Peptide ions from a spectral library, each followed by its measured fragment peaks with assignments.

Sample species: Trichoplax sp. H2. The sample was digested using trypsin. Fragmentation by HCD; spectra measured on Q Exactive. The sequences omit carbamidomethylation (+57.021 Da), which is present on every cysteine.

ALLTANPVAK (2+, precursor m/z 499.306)
70.066 20 Imm-P
72.081 15 Imm-V
74.061 4 Imm-T
84.045 7
84.081 13 Imm-K-17
86.097 100 Imm-L/I
86.102 4
89.996 2
96.757 8
102.055 3
110.072 9
120.081 10
129.102 15 y1-18
130.086 3 y1-17
136.076 10
147.113 4 y1
157.133 59 a2
159.113 2
169.134 3 internal PV-28
175.119 3
175.930 2
185.054 2
185.129 38 b2
187.144 10 internal LT-28
197.128 2 internal PV
199.180 4
201.123 11 y2-17
215.139 9 internal LT
218.149 3 y2
268.165 4 internal PVA
298.212 2 b3
414.270 13 y4
466.230 2
528.318 3 y5
545.696 2
545.784 2
599.349 8 y6
700.397 20 y7
770.356 2
813.482 9 y8
Reliability: 99%

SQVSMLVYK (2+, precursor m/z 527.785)
74.061 6
84.045 11 Imm-Q-17
84.081 20 Imm-K-17
86.097 100 Imm-L/I
87.056 4
96.759 13
102.055 3
104.053 7 Imm-M
105.066 34
110.072 18
120.081 72
129.102 22 y1-18
130.087 4 y1-17
136.076 51 Imm-Y
147.113 18 y1
159.092 4
173.128 12
175.119 16
181.060 4
185.165 15 internal LV-28
191.118 4
199.071 4 b2-17
201.124 6
213.159 3 internal LV
216.098 44 b2
226.119 4
233.164 20
235.107 16
244.166 5
262.120 4
283.143 6
304.666 6
310.176 14 y2
332.162 5 internal SML
431.233 6 internal VSML
495.741 4
541.330 5
740.404 5 y6
796.668 3
839.474 6 y7
Reliability: 95%

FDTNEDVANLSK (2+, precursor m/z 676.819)
96.755 28
101.071 8
108.230 6
110.071 10
114.641 6
120.081 100 Imm-F
129.102 43 y1-18
130.086 12 y1-17
134.521 7
136.076 48
147.113 28 y1
173.479 6
175.119 15
181.095 7
183.113 8
187.107 9
211.981 6
217.080 9 internal DT
217.098 14
229.117 9
234.144 31 y2
235.107 25 a2
251.148 8
263.102 33 b2
277.870 7
279.836 6
347.231 7 y3
433.275 7
461.271 12 y4
532.305 27 y5
726.353 10
746.404 10 y7
749.359 9
875.442 10 y8
1051.931 7
Reliability: 99%

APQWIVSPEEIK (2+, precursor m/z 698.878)
96.759 66
101.071 100 Imm-Q
102.055 16 Imm-E
110.072 15
120.081 46
129.102 70 y1-18
132.949 10
133.043 22
136.076 15
141.102 42 a2
147.113 76 y1
152.057 17
157.133 43
169.096 22 b2
175.118 15
185.165 74
201.123 20
215.139 17
226.117 80 internal PQ
260.196 27 y2
276.064 14
280.553 11
297.156 46 b3
307.143 15
356.147 12 internal PEE
412.197 21 internal PQW
420.227 15
455.237 15 a4
469.226 16 internal PEEI
483.234 26 b4
606.320 12 y10-17^2
615.334 16 y5
702.364 63 y6
779.408 14
801.429 48 y7
914.518 74 y8
1100.585 67 y9
1138.193 13
1211.611 15
1372.579 14
Reliability: 99%

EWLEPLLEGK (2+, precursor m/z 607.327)
84.081 6 Imm-K-17
86.097 100 Imm-L/I
96.755 27
101.072 5
105.671 5
110.072 8
120.081 20
129.102 8 y1-18
129.382 5
130.065 10
136.076 20
147.113 9 y1
157.060 10
160.282 5
171.149 30
173.129 6
175.119 5
199.144 7
201.123 9
204.134 5 y2
215.138 7
221.085 7
223.545 5
225.044 6
230.936 5
243.132 12
270.123 5
288.133 11 a2
314.170 9
316.128 8 b2
333.176 5 y3
383.205 7
392.969 5
453.268 6 internal LEPL
604.160 9
620.874 5
656.397 46 y6
844.830 7
898.520 7 y8
Reliability: 99%